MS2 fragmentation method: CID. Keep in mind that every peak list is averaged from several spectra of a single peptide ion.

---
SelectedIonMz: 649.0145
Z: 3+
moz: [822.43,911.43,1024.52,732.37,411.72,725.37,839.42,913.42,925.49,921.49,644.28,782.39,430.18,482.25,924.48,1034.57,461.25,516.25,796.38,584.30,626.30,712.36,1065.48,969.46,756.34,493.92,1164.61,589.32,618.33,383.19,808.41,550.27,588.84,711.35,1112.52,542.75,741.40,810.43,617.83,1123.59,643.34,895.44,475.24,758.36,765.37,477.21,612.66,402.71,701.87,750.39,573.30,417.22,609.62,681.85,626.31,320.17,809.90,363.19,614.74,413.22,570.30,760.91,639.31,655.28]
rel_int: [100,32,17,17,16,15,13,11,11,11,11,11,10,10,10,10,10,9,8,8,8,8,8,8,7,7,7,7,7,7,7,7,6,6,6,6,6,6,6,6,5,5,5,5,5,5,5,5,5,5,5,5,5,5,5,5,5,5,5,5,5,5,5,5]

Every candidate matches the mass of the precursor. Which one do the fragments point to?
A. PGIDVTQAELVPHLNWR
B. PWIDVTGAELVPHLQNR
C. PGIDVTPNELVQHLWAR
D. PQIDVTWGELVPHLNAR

A, namely PGIDVTQAELVPHLNWR. Matched fragment ions of the b and y series: 20 for A, 5 for B, 7 for C and 1 for D.

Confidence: firm
Interpreted peaks: y5 2+ 363.19, b4 383.19, y6 2+ 411.72, y7 2+ 461.25, y3 475.24, b5 482.25, y9-H2O 2+ 573.30, y10 2+ 617.83, y10 2+ 13C 618.33, parent-NH3 3+ 643.34, y11 2+ 681.85, b7 711.35, y5 725.37, y12 2+ 732.37, b8-NH3 765.37, b8 782.39, y6 822.43, y14 2+ 839.42, b9 911.43, y7 921.49, y16 2+ 924.48, b10 1024.52, y8 1034.57, b11 1123.59